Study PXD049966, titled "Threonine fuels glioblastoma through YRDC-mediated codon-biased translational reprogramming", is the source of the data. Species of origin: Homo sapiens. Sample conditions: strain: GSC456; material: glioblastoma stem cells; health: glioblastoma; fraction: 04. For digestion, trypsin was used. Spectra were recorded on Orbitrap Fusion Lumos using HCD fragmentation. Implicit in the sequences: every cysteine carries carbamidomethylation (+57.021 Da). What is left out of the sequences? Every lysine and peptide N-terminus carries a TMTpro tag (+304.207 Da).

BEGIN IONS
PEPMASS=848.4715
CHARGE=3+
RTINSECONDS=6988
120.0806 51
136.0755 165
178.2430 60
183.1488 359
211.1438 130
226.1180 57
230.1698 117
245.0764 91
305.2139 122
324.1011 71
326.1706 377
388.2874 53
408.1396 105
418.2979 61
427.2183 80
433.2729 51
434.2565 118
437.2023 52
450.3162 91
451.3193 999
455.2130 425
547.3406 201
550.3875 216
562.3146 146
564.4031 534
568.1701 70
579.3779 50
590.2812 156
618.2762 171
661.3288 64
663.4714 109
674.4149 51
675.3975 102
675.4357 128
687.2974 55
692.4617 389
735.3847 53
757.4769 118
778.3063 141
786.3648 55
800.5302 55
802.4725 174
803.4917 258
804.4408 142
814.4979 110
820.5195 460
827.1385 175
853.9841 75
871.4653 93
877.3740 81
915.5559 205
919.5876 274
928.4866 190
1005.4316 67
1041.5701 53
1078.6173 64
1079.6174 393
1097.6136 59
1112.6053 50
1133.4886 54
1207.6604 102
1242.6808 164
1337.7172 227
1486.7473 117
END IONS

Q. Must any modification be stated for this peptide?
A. Yes, the peptide carries oxidation on M10.

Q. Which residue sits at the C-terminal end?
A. Lysine, written K.

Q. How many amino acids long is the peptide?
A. Its length is 18 residues.

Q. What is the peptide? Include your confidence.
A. ELPLGPADAM[Oxidation]ELADHLVK
Estimated confidence: 99%

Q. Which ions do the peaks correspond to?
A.
ion	m/z
int. GPA	226.12
cleaved tag	305.21
b(1)	434.26
y(1)	451.32
b(2)	547.34
y(2)	550.39
y(3)	663.47
b(4)	757.48
y(4)	800.53
b(5)	814.50
p-CH4SO+++	827.14
y(5)	915.56
b(8)	1097.61

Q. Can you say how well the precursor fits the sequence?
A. A theoretical m/z of 848.4727 puts the error at -1.4 ppm.

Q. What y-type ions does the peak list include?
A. y1, y2, y3, y4 and y5.